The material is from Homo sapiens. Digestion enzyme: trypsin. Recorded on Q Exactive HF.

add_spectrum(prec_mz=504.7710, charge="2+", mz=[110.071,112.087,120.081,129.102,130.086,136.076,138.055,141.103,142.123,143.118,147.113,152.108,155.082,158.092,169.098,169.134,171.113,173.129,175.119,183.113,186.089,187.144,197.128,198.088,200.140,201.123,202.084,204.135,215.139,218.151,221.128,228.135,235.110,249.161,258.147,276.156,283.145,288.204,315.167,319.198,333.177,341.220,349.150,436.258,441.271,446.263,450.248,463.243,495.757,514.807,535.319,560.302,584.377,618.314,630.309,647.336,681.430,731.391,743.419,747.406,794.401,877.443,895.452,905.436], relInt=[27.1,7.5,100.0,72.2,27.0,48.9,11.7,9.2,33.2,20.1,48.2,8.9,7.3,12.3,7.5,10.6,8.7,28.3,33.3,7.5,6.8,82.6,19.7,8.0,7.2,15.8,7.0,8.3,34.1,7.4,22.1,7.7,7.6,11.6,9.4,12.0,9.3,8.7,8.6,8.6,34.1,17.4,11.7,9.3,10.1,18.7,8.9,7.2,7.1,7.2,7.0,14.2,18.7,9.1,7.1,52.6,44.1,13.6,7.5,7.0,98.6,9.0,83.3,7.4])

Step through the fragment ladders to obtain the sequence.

The 2+ precursor ion, m/z 504.7710, has neutral mass 1007.527 Da.

y series (read from the C-terminus; start 19.018, water plus a proton):
y1 147.113: +128.095 = K
y2 276.156: +129.043 = E
y3 333.177: +57.021 = G
y4 446.263: +113.086 = L/I
y5 560.302: +114.039 = N
y6 647.336: +87.034 = S
y7 794.401: +147.065 = F
y8 895.452: +101.051 = T
From the last y ion to the intact peptide (MH+): 113.08 = L/I

Match = ITFSNLGEK, mass (calc.) = 1007.529 Da. Caveat: nothing in these steps tells L from I.

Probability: 0.99
Labelled peaks:
* 120.081 = imm(F)
* 129.102 = y1-H2O
* 130.086 = y1-NH3
* 143.118 = int. LG-CO
* 147.113 = y1
* 171.113 = int. LG
* 187.144 = a2
* 197.128 = b2-H2O
* 200.140 = int. NL-CO
* 202.084 = int. SN
* 215.139 = b2
* 228.135 = int. NL
* 258.147 = y2-H2O
* 276.156 = y2
* 315.167 = y3-H2O
* 333.177 = y3
* 349.150 = int. FSN
* 446.263 = y4
* 560.302 = y5
* 630.309 = y6-NH3
* 647.336 = y6
* 794.401 = y7
* 877.443 = y8-H2O
* 895.452 = y8